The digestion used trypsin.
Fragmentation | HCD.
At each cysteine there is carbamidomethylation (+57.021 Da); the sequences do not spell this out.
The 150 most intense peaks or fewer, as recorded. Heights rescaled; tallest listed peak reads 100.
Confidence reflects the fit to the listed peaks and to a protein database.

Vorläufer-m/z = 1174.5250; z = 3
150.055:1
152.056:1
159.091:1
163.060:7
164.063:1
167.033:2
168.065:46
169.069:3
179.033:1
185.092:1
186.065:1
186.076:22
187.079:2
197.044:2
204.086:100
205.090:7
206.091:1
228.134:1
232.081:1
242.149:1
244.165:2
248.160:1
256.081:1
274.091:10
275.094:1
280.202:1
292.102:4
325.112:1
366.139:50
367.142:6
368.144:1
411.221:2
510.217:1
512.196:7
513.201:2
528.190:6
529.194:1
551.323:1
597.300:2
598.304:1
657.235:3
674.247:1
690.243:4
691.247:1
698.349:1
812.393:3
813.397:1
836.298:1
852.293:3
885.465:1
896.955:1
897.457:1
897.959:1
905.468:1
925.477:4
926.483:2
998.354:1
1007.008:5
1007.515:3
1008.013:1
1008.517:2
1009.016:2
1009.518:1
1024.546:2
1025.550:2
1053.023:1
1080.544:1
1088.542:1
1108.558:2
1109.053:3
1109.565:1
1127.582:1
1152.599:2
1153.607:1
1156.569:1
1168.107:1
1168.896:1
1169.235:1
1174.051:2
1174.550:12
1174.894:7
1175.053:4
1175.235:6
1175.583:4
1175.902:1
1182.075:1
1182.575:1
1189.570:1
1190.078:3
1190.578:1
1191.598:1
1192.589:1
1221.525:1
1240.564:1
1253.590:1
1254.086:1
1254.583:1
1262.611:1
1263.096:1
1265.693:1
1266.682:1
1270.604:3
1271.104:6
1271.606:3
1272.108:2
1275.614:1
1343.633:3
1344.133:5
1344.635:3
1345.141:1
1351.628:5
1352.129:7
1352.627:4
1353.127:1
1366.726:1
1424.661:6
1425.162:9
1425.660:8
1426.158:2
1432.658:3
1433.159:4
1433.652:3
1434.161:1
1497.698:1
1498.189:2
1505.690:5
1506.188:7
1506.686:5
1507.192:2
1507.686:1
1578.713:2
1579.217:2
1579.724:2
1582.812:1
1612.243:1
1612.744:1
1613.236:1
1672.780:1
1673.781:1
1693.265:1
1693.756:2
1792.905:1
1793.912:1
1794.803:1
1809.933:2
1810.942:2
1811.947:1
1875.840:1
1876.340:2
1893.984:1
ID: LNDTTLQVLNTWYTK, glycosylated (about 1712 Da of glycan, composition uncertain)
Probability correct: 90%
Measured neutral mass: 3520.553 Da
Peak identities: 248.160 y2+, 411.221 y3+, 597.300 y4+, 812.393 y6+, 925.477 y7+, 1024.546 y8+, 1152.599 y9+, 1265.693 y10+, 1366.726 y11+, 168.065 ox HexNAc-2H2O, 186.076 ox HexNAc-H2O, 204.086 ox HexNAc, 366.139 ox HexHexNAc, 512.196 ox HexHexNAcFuc, 528.190 ox Hex2HexNAc, 1007.008 Y1++, 1108.558 Y2++, 1189.570 Y3++, 1270.604 Y4++, 1351.628 Y5++, 1809.933 Y0+, 228.134 internal-QV, 242.149 internal-LQ, 159.091 immonium W, 169.069 ox HexNAc-2H2O iso1, 187.079 ox HexNAc-H2O iso1, 205.090 ox HexNAc iso1, 367.142 ox HexHexNAc iso1, 368.144 ox HexHexNAc iso2, 513.201 ox HexHexNAcFuc iso1, 529.194 ox Hex2HexNAc iso1, 598.304 y4+ iso1, 813.397 y6+ iso1, 926.483 y7+ iso1, 1007.515 Y1++ iso1, 1008.013 Y1++ iso2, 1008.517 Y1++ iso3, 1025.550 y8+ iso1, 1109.053 Y2++ iso1, 1153.607 y9+ iso1, 1190.078 Y3++ iso1, 1190.578 Y3++ iso2, 1271.104 Y4++ iso1, 1271.606 Y4++ iso2, 1272.108 Y4++ iso3, 1352.129 Y5++ iso1, 1352.627 Y5++ iso2, 1353.127 Y5++ iso3, 1810.942 Y0+ iso1, 1811.947 Y0+ iso2